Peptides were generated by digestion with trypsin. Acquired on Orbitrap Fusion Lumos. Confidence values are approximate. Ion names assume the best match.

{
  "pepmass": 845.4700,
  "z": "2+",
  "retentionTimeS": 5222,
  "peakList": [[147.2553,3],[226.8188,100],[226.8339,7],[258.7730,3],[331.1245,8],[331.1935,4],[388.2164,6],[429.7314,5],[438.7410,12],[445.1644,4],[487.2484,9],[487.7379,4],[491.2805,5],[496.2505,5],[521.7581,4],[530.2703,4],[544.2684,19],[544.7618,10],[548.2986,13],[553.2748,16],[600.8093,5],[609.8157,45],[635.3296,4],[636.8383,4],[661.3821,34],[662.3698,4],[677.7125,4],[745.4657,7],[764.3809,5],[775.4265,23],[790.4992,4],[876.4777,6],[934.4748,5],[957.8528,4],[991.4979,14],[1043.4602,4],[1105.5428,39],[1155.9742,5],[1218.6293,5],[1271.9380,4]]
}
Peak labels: b2 +[+304.2071]-DA (491.2805); b3 +G (548.2986); b4 +I (661.3821); b5 +N (775.4265); b6 +T (876.4777); b7 +D (991.4979); b8 +N (1105.5428); b9 +I (1218.6293); internal NTD (331.1245); internal NTDN (445.1644)
Potential peptides:
- [+304.2071]-DAGINTDNIVALGL: 0.99
Modifications: a TMTpro tag on the N-terminus | Elemental formula: C67[13C]7H125N17[15N]2O25 | Calculated monoisotopic mass: 1688.9270 Da | Matched intensity: 32% | Observed mass: 1688.925 Da | Cleavage: one end was not made by the enzyme | Order taken from the database: D1-A2, V10-L14